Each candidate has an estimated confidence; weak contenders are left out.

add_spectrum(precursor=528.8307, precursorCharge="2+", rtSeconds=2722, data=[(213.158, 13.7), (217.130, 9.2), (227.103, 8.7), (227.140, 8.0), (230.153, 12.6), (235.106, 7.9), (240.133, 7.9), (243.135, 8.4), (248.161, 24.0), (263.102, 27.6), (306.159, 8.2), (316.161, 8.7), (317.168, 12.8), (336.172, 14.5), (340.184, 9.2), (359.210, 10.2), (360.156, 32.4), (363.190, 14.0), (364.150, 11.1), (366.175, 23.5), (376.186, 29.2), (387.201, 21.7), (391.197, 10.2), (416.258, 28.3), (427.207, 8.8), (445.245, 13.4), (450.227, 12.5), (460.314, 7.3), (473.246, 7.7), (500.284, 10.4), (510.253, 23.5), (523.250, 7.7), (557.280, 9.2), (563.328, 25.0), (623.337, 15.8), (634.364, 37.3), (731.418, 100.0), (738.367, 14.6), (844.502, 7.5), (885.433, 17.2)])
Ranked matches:
#1 VLIPAFALGR, secure, 99%
Modified residues: none; Formula: C51H85N13O11; Theoretical neutral mass: 1055.6492 Da; Precursor error: -2.2 ppm; Share of listed intensity explained: 36%; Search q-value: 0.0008; Neutral mass: 1055.647 Da
What each peak is:
m/z 213.158: b2
m/z 387.201: int PAFA
m/z 416.258: y4
m/z 500.284: int PAFAL
m/z 563.328: y5
m/z 634.364: y6
m/z 731.418: y7
m/z 844.502: y8

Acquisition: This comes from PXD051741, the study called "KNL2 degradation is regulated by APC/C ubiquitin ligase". organism=Arabidopsis thaliana. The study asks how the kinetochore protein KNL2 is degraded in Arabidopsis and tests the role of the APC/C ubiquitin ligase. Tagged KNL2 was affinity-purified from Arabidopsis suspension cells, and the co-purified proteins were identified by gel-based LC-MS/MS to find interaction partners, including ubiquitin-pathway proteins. The sample: extract: IgG bead affinity purification, in-gel tryptic digest. Peptides were produced with trypsin as the protease. Which instrument? maXis.